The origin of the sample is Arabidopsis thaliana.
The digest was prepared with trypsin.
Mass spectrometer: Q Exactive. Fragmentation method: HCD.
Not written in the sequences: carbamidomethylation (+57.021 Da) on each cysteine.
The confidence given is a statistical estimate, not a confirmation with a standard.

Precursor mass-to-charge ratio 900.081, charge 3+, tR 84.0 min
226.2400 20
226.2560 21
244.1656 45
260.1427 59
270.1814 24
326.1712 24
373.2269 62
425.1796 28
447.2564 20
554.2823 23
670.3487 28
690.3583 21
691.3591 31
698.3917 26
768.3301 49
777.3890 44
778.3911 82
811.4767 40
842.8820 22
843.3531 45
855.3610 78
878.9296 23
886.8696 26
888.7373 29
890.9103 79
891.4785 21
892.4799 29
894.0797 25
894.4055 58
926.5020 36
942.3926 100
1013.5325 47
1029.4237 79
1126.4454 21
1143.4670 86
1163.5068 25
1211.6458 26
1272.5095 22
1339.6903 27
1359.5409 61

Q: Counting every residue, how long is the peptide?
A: 24 residues long.

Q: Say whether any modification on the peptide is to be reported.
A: Yes, namely phosphorylation on T22.

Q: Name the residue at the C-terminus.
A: The residue is lysine (K).

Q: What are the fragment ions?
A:
y2 244.1656
y3 425.1796
y6 768.3301
y7 855.3610
y8 942.3926
y9 1029.4237
y10 1143.4670
y11 1272.5095
y12 1359.5409
y15^2 843.3531
y16^2 886.8696
y21^2 1163.5068
b2 260.1427
b3 373.2269
b6 698.3917
b7 811.4767
b8 926.5020
b9 1013.5325
b12 1339.6903
b12^2 670.3487
b14^2 778.3911
b16^2 878.9296
y10-17 1126.4454
p-18^3 894.0797
p-17^3 894.4055
int. PLD 326.1712
int. PLDID 554.2823

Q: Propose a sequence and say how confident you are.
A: MKLPLDIDSPTQSENSSSSQQT[Phospho]PK, very high

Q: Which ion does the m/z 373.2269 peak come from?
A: The signal at m/z 373.2269 corresponds to b3, namely the first 3 residues (MKL), charge 1+.

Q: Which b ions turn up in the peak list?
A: b2, b3, b6, b7, b8, b9, b12, b14 and b16.

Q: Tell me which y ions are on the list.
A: y2, y3, y6, y7, y8, y9, y10, y11, y12, y15, y16 and y21.

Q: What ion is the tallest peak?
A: The ion observed at m/z 942.3926 is y8. It represents the last 8 residues (SSSQQTPK), charge 1+.